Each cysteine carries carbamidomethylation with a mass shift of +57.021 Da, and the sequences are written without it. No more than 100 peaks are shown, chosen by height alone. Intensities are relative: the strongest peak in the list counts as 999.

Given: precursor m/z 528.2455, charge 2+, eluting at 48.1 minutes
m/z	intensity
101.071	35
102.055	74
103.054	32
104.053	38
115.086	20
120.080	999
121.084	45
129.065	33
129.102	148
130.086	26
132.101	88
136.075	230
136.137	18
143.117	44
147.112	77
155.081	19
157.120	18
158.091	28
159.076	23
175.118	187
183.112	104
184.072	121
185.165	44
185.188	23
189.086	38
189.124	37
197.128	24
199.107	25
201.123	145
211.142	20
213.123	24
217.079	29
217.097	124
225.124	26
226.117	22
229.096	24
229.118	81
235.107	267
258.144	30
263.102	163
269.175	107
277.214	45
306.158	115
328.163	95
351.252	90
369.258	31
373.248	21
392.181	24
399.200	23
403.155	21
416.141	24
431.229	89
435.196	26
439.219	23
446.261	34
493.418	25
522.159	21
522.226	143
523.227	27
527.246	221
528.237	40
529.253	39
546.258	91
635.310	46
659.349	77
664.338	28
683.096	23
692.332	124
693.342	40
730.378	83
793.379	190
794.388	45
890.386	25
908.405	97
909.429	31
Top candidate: FDTGLSEMR
Estimated probability: 0.99
Competing matches: none
PTMs: none
Error: +1.0 ppm
Explained intensity: 53%
Bond coverage: 8 of 8
From protein: Alpha-crystallin B chain (CRYAB, P02511)
Protein's organism: Homo sapiens
Residues whose order the peaks leave open: none
Interpreted peaks: immonium E = 102.055 | immonium M = 104.053 | immonium F = 120.080 | immonium F M+1 = 121.084 | y1-NH3 = 158.091 | int. TG = 159.076 | y1 = 175.118 | int. LS-H2O = 183.112 | int. DT-CO = 189.086 | int. LS = 201.123 | int. DT = 217.079 | a2 = 235.107 | int. GLS = 258.144 | b2 = 263.102 | y2 = 306.158 | b4-H2O = 403.155 | y3 = 435.196 | y4 = 522.226 | y4 M+1 = 523.227 | parent++ = 528.237 | y5 = 635.310 | y6 = 692.332 | y7 = 793.379 | y7 M+1 = 794.388 | y8-H2O = 890.386 | y8 = 908.405

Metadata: The material is from Homo sapiens. MS/MS fragmentation: HCD.